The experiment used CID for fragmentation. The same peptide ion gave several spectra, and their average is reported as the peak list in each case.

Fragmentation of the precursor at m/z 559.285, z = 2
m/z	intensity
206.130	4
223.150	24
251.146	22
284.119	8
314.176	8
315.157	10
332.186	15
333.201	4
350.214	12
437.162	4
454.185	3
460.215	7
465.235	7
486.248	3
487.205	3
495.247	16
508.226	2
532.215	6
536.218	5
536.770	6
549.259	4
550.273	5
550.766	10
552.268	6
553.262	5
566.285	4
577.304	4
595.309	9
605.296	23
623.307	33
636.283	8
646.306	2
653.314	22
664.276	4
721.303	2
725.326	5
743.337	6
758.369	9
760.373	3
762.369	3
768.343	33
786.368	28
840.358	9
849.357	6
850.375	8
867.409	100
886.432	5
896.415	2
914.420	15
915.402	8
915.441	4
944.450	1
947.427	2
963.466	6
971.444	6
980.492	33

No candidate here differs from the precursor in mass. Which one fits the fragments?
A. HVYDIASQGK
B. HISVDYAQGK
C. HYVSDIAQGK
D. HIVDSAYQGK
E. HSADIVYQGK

Candidate D, HIVDSAYQGK. Ion matches (b and y): 6 for A, 10 for B, 6 for C, 15 for D and 8 for E.

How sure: 0.99
Peak identities: 332.186: y3, 495.247: y4, 566.285: y5, 653.314: y6, 768.343: y7, 867.409: y8, 980.492: y9, 251.146: b2, 350.214: b3, 465.235: b4, 552.268: b5, 623.307: b6, 786.368: b7, 914.420: b8, 971.444: b9, 314.176: y3-H2O, 315.157: y3-NH3, 549.259: y5-NH3, 636.283: y6-NH3, 850.375: y8-NH3, 963.466: y9-NH3, 605.296: b6-H2O, 896.415: b8-H2O, 223.150: a2, 595.309: a6, 758.369: a7, 886.432: a8, 550.273: prec-H2O++, 550.766: prec-NH3++, 437.162: int. DSAY